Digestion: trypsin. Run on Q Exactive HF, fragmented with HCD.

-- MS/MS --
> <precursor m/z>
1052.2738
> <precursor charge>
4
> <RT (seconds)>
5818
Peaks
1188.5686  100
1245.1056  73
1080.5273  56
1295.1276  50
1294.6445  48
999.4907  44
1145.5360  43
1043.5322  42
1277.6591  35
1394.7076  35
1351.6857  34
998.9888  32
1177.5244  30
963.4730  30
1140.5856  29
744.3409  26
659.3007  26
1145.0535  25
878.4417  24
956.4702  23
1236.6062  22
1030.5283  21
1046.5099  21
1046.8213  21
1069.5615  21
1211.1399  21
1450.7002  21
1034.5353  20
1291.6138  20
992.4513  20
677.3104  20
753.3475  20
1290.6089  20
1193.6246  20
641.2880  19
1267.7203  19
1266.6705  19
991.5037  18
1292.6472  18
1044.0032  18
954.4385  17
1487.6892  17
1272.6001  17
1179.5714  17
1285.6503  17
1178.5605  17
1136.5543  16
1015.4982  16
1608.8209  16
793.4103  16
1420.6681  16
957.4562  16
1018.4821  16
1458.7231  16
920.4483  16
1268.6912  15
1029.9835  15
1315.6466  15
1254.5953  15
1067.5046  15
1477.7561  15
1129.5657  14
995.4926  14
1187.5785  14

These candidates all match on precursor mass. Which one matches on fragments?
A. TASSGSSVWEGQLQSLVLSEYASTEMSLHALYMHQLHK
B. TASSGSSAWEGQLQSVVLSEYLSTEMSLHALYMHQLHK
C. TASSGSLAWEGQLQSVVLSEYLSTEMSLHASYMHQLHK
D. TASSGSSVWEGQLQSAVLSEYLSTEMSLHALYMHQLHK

Result: A, TASSGSSVWEGQLQSLVLSEYASTEMSLHALYMHQLHK.

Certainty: 0.90
Identified fragments:
y20^2+: 1188.5686
y21^2+: 1245.1056
y18^2+: 1080.5273
y22^2+: 1294.6445
y17^2+ M+1: 999.4907
y10: 1277.6591
y24^2+: 1394.7076
y17^2+: 998.9888
b12: 1177.5244
y16^2+: 963.4730
y9: 1140.5856
b8-18: 659.3007
y19^2+: 1145.0535
y7: 956.4702
y21-17^2+: 1236.6062
y8: 1069.5615
b13 M+1: 1291.6138
b10: 992.4513
b8: 677.3104
b13: 1290.6089
b15-18: 1487.6892
b13-18: 1272.6001
y20-18^2+: 1179.5714
y22-18^2+: 1285.6503
y13: 1608.8209
y6: 793.4103
y25^2+: 1458.7231
y12: 1477.7561